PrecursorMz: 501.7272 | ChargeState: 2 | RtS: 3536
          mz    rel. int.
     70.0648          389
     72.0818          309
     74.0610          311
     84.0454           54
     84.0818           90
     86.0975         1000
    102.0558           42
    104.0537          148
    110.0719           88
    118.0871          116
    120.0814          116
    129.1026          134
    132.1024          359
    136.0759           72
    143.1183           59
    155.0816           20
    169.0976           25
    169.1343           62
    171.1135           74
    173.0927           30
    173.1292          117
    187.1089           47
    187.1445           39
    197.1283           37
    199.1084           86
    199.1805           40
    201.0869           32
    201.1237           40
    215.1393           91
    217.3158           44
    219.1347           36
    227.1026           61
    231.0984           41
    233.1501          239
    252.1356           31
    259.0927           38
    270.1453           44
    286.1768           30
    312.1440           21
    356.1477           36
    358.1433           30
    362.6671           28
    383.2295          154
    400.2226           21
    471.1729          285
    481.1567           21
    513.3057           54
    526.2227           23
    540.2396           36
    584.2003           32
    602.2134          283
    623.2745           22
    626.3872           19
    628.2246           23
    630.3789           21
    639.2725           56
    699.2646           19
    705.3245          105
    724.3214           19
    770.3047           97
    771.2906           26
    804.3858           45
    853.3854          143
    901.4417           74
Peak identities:
- imm(P), 70.06
- imm(T), 74.06
- imm(E-18), 84.05
- imm(L/I), 86.10
- imm(E), 102.06
- imm(M), 104.05
- y1, 132.10
- internal AT-18, 155.08
- internal PA, 169.10
- internal AT, 173.09
- internal PE-28, 199.11
- y2-18, 215.14
- internal PE, 227.10
- internal EE-28, 231.10
- y2, 233.15
- internal PAT-18, 252.14
- internal EE, 259.09
- internal PAT, 270.15
- y3-18, 286.18
- internal PEE, 356.15
- b3, 358.14
- y4-18, 383.23
- internal PEED, 471.17
- b5-18, 584.20
- b5, 602.21
- b6, 699.26
- b7, 770.30
Proposed peptide: MPEEDPATL, high
Elemental formula: C42H67N9O17S
Backbone bonds with an ion: 5 of 8
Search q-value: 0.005
Source protein: Protein HIDE1 (HIDE1, A8MVS5)
Residues: 184-192
Precursor neutral mass: 1001.440 Da
Order taken from the database: M1-E3, E4-D5

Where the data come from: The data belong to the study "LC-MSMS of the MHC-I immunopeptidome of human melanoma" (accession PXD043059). Sampled organism(s): Homo sapiens. Sample conditions: extract: MHC class I immunoprecipitated peptides. The peptides under study were measured in the absence of a protease digestion step. Recorded on orbitrap.